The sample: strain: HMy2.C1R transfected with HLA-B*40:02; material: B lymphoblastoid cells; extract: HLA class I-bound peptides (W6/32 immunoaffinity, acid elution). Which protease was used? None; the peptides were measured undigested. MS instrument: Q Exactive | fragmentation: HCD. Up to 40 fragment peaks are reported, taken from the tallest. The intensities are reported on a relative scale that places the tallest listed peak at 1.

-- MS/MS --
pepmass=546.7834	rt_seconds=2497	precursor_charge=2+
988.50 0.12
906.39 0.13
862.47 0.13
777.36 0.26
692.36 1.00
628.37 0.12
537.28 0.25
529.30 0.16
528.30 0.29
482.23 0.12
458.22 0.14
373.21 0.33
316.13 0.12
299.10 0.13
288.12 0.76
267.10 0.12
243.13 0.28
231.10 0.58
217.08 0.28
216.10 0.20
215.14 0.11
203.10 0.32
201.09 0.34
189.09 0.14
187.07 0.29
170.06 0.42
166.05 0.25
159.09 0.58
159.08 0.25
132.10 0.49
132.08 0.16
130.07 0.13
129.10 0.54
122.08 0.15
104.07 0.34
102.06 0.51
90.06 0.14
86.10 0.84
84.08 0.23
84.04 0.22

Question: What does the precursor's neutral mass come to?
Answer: Applying (m/z − 1.00728) × 2 yields 1091.552 Da.

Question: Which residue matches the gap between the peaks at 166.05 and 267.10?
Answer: The separation is 101.05, consistent with threonine (T) at residue mass 101.05.

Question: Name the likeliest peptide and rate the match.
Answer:
1. TEGIPIKSTM[Oxidation] - 99%

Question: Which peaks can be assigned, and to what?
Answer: 166.05 is y1+, 267.10 is y2+, 482.23 is y4+, 692.36 is y6+, 862.47 is y8+, 231.10 is b2+, 288.12 is b3+, 628.37 is y6-CH4SO+, 203.10 is a2+, 84.04 is Imm-E-H2O, 84.08 is Imm-K-NH3, 86.10 is Imm-L/I, 102.06 is Imm-E

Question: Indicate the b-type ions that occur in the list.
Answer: b2 and b3.

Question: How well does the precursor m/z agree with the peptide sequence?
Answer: The mass error is -0.9 ppm, as the calculated m/z is 546.7839.

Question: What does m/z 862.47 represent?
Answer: m/z 862.47 is due to y8+, that is, the last 8 residues (GIPIKSTM), charge 1+.